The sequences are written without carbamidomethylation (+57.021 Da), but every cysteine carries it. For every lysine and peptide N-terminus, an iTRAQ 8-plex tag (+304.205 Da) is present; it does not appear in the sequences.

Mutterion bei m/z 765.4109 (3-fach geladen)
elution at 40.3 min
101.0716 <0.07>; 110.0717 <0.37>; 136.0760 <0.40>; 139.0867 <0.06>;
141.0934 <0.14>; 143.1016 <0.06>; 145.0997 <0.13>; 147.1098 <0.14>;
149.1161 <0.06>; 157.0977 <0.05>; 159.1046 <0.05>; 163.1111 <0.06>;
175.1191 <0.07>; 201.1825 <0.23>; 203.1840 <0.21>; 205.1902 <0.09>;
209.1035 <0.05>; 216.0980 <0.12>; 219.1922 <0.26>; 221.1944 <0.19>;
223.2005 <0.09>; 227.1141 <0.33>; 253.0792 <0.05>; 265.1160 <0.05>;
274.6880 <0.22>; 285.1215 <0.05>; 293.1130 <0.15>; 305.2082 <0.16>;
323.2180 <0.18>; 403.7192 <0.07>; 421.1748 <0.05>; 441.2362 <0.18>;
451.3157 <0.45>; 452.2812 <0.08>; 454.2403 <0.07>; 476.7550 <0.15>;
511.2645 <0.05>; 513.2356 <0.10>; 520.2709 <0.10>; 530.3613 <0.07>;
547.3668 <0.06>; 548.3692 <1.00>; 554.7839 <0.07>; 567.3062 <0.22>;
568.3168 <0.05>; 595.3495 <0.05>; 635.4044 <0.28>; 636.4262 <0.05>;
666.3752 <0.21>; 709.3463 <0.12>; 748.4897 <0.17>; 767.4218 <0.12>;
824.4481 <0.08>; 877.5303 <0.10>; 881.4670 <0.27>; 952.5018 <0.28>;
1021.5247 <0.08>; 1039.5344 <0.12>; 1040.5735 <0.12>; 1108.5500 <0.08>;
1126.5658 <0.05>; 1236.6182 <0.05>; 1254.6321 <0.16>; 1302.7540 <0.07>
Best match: FDVTGGASSQYELSPK
Match confidence: 99%
Runners-up: none in contention
Modified residues: only the fixed ones
Elemental formula: C88[13C]14H160N24[15N]2O33
Backbone bonds with an ion: 15 of 15
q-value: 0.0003
Measured neutral mass: 2293.211 Da
Peak labels:
ion	m/z
immonium Q	101.0716
immonium Y	136.0760
int SQ	216.0980
int YE-28	265.1160
y2(2+)	274.6880
int YE	293.1130
y1	451.3157
b1	452.2812
y2-18	530.3613
y2	548.3692
b2	567.3062
y3	635.4044
b3	666.3752
y4	748.4897
b4	767.4218
b5	824.4481
y5	877.5303
b6	881.4670
b7	952.5018
b8-18	1021.5247
b8	1039.5344
b9-18	1108.5500
b9	1126.5658
b10-18	1236.6182
b10	1254.6321

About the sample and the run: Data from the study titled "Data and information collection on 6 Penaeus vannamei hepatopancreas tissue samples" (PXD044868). Sample source (organism): Penaeus vannamei. Recorded for this sample: material: hepatopancreas; treatment: white spot syndrome virus infection; time: 12 h post infection. The proteins had been digested by trypsin. Instrument for these spectra: Q Exactive HF.